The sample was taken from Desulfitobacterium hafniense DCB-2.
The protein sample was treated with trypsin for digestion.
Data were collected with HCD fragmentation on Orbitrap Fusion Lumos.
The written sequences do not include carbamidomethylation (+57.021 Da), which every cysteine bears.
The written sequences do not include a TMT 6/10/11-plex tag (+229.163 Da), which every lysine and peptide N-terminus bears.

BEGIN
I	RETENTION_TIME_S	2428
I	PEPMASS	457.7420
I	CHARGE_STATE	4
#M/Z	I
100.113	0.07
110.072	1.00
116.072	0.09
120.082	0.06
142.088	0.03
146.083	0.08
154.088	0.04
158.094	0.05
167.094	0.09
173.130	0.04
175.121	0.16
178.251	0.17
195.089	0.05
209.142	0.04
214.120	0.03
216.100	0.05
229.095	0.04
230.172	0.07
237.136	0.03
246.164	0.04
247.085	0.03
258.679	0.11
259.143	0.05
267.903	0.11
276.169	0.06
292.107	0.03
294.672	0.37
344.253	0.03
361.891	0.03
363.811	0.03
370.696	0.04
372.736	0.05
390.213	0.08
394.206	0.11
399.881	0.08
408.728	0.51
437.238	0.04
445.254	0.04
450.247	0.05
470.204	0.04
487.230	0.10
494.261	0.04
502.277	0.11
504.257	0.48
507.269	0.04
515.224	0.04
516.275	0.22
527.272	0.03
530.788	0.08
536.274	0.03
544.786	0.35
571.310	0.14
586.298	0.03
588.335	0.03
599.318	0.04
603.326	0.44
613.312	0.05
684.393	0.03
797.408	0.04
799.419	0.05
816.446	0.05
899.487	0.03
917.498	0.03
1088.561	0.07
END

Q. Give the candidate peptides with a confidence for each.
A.
  RSDIDTNGHVNNTR, probability 99%

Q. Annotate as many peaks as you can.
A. y_1 at 175.121, y_2 at 276.169, y_3 at 390.213, y_4 at 504.257, y_5 at 603.326, y_6 2+ at 370.696, y_7 at 797.408, b_3 at 588.335, b_3 2+ at 294.672, b_5 at 816.446, b_5 2+ at 408.728, b_6 at 917.498, b_7 2+ at 516.275, b_8 at 1088.561, b_8 2+ at 544.786, b_9 2+ at 613.312, y_1-NH3 at 158.094, y_2-NH3 at 259.143, y_4-NH3 at 487.230, y_5-NH3 at 586.298, b_3-NH3 at 571.310, b_4-NH3 at 684.393, b_5-NH3 at 799.419, b_6-H2O at 899.487, b_6-H2O 2+ at 450.247, b_7-H2O 2+ at 507.269, b_8-NH3 2+ at 536.274, internal GH-CO at 167.094, internal GH at 195.089, internal HV-CO at 209.142, internal VN at 214.120, internal TN at 216.100, internal NN at 229.095, internal HV at 237.136, imm H at 110.072, tag ion at 230.172

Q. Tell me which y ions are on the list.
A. y1, y2, y3, y4, y5, y6 and y7.

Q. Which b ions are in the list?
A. b3, b5, b6, b7, b8 and b9.